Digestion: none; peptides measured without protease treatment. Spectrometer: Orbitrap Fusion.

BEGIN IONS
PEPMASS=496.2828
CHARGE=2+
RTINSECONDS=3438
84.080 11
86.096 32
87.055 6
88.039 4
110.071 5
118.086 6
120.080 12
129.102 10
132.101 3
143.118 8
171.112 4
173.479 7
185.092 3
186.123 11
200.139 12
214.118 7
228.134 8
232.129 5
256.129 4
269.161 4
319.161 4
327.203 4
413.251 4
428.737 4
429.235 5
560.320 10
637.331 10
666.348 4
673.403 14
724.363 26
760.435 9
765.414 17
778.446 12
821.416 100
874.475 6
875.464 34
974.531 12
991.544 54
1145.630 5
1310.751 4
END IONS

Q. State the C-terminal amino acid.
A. V, valine.

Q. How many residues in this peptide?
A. 9 residues long.

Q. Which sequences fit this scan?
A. {"NVKAFISNV": "confident"}

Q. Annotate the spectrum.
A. [(84.080, "Imm-K-NH3"), (86.096, "Imm-L/I"), (87.055, "a1"), (118.086, "y1"), (120.080, "Imm-F"), (186.123, "a2"), (214.118, "b2"), (232.129, "y2"), (319.161, "y3"), (413.251, "b4"), (428.737, "b8-H2O++"), (560.320, "b5"), (673.403, "b6"), (760.435, "b7"), (778.446, "y7"), (874.475, "b8")]

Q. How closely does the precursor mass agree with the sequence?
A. With a calculated m/z of 496.2822, the error comes to +1.2 ppm.

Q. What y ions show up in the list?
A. y1, y2, y3 and y7.